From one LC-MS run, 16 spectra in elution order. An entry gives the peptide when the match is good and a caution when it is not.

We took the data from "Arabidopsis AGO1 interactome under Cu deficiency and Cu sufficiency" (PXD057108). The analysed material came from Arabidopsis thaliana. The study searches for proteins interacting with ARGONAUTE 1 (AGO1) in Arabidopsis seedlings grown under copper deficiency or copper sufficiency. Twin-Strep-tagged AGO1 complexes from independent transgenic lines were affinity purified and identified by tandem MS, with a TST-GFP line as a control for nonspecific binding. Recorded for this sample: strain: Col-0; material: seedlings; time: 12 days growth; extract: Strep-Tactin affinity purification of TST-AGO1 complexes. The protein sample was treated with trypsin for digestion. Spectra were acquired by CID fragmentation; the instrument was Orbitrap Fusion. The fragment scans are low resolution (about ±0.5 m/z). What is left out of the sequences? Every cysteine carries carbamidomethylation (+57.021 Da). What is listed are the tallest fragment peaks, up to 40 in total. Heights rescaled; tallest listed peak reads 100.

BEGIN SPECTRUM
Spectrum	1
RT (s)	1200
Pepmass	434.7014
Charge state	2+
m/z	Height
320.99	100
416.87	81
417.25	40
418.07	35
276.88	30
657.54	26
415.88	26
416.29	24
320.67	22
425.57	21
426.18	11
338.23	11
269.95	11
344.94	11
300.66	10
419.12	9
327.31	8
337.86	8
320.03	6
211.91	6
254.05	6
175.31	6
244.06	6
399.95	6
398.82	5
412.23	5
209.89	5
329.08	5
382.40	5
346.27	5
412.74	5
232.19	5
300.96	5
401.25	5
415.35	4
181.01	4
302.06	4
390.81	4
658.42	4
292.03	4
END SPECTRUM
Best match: unknown

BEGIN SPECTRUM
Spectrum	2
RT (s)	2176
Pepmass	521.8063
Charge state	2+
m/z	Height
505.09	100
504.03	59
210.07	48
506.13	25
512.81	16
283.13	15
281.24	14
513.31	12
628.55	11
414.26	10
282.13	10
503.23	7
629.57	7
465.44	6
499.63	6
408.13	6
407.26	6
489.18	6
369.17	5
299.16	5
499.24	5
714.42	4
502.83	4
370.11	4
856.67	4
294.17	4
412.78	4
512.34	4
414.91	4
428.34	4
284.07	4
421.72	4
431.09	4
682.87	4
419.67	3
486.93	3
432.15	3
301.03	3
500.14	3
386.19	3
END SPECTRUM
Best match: no peptide assigned

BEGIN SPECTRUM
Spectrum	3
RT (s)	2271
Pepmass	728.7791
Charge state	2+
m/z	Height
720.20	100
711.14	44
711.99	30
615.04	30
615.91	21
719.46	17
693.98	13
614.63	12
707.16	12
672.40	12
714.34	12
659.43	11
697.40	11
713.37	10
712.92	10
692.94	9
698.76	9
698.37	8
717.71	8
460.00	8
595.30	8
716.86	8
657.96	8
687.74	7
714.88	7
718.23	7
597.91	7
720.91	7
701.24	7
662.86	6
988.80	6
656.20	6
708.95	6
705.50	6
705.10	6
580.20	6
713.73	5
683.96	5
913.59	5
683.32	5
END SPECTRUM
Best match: no peptide assigned

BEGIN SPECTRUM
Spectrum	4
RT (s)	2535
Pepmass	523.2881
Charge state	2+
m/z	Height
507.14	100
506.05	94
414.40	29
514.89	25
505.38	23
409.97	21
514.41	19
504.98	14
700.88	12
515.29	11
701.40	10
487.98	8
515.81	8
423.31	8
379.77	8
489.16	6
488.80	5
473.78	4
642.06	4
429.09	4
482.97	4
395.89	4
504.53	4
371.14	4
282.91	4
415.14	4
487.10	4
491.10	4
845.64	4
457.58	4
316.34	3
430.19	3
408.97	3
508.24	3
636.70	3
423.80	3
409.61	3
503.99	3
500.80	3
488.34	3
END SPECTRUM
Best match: unknown

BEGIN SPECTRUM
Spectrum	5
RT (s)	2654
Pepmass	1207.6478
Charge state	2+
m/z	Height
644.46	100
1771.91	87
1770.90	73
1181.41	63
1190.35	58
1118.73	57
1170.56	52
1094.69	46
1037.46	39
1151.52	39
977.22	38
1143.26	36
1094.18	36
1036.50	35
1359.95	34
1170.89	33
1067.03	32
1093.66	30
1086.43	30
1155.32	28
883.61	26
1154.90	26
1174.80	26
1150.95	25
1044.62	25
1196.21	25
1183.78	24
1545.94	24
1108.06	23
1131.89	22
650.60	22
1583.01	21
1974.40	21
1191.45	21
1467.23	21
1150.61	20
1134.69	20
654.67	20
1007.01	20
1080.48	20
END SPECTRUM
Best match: LSSKDSTITVGTQHSLDPLTSVK
Confidence: 90%
Molecular formula: C103H176N28O38; Theoretical neutral mass: 2413.2700 Da; Intensity explained: 26%; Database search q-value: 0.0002
Fragment matches:
y6 644.46
y21^2 1108.06
b22^2 1134.69
y22^2 1151.52
y15 1583.01
b17 1770.90
b17 isotope 1771.91

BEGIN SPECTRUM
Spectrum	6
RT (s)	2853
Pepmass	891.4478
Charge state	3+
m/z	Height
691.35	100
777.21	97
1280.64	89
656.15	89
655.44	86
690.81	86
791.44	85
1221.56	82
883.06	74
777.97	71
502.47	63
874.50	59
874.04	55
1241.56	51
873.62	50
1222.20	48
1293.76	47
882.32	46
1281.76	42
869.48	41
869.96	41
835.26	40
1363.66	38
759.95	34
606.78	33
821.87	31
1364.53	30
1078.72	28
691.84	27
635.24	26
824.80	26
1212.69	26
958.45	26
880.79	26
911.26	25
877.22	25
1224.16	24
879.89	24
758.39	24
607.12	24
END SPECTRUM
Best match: KPSEESVSGFEDAPPPVKPSFIDGR
Confidence: 90%
Molecular formula: C119H182N30O40; Theoretical neutral mass: 2671.3130 Da; Intensity explained: 27%; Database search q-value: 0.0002
Fragment matches:
y11^2 or y5 607.12
y12^2 655.44
y13^2 691.35
y7 791.44
y18^2 958.45
y11 1212.69
b23^2 1221.56
y23^2 1224.16
b13 1363.66
b13 isotope 1364.53

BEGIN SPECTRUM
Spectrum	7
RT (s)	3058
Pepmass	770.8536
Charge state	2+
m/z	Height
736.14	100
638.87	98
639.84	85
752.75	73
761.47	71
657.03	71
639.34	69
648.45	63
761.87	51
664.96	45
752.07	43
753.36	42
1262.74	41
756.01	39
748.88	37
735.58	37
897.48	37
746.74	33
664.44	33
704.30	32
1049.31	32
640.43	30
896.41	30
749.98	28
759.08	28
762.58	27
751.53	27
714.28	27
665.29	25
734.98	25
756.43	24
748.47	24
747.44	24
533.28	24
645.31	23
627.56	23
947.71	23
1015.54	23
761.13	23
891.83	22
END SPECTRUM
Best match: FMGEEEAVDLTGSR
Confidence: 45%
Competing matches: FMGEEEAVDITGSR, probability 45%
Mass alone cannot separate the I and L versions.
Fragment matches under the best match:
y5 533.28
y6 648.45
y7 747.44
prec-H2O^2 761.87
y9 947.71
y12 1262.74

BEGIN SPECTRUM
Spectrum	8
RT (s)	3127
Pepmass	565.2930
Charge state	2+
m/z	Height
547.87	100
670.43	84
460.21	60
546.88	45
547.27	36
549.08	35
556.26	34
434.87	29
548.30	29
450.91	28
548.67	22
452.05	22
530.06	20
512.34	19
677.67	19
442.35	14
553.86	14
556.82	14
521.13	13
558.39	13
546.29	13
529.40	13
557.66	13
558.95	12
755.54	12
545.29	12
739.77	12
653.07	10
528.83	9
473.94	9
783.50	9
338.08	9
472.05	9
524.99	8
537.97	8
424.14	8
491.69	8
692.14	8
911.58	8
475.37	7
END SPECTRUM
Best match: ESTAAPLLQEA
Confidence: 98%
Molecular formula: C48H80N12O19; Theoretical neutral mass: 1128.5663 Da; Intensity explained: 25%; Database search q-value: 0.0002
Fragment matches:
y4-H2O or b5-H2O 442.35
y4 or b5 460.21
prec-H2O^2 556.26
y6 670.43
b8 783.50
b9 911.58

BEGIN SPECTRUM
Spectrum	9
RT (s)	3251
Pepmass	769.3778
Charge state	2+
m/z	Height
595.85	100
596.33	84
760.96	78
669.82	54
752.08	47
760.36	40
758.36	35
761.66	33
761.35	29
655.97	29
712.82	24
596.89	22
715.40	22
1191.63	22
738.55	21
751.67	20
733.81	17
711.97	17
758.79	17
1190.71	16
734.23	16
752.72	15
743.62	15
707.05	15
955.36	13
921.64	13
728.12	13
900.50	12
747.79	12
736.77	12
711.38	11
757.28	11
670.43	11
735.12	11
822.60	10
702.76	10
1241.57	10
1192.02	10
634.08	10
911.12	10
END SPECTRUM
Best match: none found

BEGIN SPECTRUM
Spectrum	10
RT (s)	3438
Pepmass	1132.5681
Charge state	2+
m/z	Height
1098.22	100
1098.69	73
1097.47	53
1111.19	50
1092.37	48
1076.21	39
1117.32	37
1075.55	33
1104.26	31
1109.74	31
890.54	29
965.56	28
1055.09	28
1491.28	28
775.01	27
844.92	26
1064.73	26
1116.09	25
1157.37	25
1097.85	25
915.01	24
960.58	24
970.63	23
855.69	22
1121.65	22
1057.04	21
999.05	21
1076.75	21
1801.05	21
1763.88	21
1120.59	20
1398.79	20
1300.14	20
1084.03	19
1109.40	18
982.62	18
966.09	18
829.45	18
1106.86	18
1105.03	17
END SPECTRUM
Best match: SYADNMSDIGKINPDAALAIGK
Confidence: 60%
Competing matches: anything else, probability 40%
Fragment matches:
y9 855.69
b17 1763.88

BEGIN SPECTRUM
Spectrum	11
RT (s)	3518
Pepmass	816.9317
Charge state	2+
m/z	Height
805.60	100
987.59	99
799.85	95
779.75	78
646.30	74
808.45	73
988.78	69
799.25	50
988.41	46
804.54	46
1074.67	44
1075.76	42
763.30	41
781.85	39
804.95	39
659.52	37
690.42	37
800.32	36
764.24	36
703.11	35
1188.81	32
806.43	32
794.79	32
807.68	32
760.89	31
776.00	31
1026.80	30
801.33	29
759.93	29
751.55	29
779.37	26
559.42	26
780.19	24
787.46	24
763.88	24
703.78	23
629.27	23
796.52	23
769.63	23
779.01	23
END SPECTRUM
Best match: AMDQLSPSLSITELK
Confidence: 90%
Molecular formula: C70H121N17O25S; Theoretical neutral mass: 1631.8440 Da; Intensity explained: 21%; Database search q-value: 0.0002
Fragment matches:
b5 559.42
b6-NH3 629.27
b6 646.30
y6 690.42
y9 987.59
y9 isotope 988.41
y10 1074.67

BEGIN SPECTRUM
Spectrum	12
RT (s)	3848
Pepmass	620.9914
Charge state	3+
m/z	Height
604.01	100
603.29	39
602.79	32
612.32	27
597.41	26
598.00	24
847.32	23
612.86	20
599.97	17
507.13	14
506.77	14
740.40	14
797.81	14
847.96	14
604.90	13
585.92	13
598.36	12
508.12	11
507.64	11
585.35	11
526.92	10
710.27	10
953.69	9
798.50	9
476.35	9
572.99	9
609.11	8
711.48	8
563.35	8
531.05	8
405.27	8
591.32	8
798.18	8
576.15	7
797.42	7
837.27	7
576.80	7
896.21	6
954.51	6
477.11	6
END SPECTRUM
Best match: APVDDVIDKVVSM(ox)GFPR
Confidence: 90%
Molecular formula: C82H133N21O26S; Theoretical neutral mass: 1859.9451 Da; Intensity explained: 18%; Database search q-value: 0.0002
Fragment matches:
y4 476.35
b10^2 526.92
b6 597.41
y6 or b7 710.27
y14^2 797.81
y15^2 847.32
b9 953.69
b9 isotope 954.51

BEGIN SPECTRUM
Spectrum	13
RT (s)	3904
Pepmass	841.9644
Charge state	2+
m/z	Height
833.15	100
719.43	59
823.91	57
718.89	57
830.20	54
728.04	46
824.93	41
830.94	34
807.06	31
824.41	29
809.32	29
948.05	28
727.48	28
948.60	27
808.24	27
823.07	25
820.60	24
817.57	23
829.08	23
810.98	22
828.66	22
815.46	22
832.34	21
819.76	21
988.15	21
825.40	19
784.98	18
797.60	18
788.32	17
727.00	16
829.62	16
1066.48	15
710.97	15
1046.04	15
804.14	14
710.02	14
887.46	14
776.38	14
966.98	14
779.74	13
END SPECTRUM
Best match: not identified

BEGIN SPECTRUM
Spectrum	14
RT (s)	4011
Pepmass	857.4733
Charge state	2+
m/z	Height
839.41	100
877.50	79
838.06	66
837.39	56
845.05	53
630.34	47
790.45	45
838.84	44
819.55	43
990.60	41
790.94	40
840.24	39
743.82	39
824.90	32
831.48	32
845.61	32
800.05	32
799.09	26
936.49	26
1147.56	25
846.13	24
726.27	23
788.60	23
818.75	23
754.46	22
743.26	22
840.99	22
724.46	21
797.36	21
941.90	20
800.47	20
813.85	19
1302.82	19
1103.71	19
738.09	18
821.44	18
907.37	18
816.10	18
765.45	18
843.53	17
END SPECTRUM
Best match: LNALQALLSCPTGSIR
Confidence: 99%
Molecular formula: C73H128N22O23S; Theoretical neutral mass: 1712.9243 Da; Intensity explained: 24%; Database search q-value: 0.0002
Fragment matches:
y6 630.34
b7 724.46
y7 790.45
b8-H2O 819.55
y8 877.50
y9 990.60
y10 1103.71
y12 1302.82

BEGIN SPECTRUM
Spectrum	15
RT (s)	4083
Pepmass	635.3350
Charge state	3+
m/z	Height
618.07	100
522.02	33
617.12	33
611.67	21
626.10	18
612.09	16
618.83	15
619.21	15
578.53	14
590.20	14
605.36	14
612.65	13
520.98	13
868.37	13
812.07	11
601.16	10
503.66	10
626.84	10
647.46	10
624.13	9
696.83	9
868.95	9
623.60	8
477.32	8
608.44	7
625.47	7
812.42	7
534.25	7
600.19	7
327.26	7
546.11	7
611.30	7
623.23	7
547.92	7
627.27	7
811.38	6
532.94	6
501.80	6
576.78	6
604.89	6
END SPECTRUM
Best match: unassigned

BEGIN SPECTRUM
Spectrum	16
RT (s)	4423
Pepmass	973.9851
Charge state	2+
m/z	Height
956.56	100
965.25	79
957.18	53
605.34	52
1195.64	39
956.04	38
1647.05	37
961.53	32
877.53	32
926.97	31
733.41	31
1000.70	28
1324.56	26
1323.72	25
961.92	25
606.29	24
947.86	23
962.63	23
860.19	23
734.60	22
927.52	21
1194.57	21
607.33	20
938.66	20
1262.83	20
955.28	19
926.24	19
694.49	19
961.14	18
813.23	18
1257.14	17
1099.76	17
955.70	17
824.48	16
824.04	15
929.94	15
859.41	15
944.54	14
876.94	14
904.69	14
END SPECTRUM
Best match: QTAPDATYVYFMDLLAK
Confidence: 60%
Competing matches: anything else, probability 40%
Fragment matches:
y14^2 824.04
b9 947.86
prec-H2O^2 965.25
y8 1000.70
y9 1099.76
y10 1262.83
y14 1647.05